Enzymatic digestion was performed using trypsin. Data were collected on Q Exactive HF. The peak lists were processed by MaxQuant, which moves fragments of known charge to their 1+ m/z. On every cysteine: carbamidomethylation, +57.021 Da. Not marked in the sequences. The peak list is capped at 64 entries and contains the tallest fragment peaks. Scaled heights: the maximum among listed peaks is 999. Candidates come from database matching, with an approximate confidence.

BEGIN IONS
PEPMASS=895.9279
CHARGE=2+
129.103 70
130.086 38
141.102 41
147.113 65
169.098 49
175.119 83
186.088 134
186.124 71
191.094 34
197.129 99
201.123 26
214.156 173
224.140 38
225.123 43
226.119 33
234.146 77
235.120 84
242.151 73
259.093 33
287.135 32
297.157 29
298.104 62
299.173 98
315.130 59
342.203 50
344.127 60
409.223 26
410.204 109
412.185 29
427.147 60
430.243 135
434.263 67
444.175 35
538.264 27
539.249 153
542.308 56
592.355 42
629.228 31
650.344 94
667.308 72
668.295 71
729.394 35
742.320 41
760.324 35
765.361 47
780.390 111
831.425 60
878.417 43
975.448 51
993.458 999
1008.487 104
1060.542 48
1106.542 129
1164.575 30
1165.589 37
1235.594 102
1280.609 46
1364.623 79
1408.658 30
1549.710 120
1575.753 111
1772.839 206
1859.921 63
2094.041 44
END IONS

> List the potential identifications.
1. QLGQEEIPMDSESLSK: high

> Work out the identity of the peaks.
129.103  y1-H2O
130.086  y1-NH3
147.113  y1
186.088  int(GQ)
201.123  int(SL)
214.156  a2
224.140  b2-H2O
225.123  b2-NH3
234.146  y2
242.151  b2
259.093  int(EE)
299.173  b3
315.130  int(GQE)
344.127  int(PMD)
409.223  b4-H2O
410.204  b4-NH3
434.263  y4
444.175  int(GQEE)
538.264  b5-H2O
539.249  b5-NH3
650.344  y6
667.308  b6-H2O
668.295  b6-NH3
765.361  y7
780.390  b7-H2O
975.448  y9-H2O
993.458  y9
1008.487  b9-H2O
1106.542  y10
1235.594  y11
1364.623  y12
1549.710  y14

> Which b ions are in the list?
b2 and b3.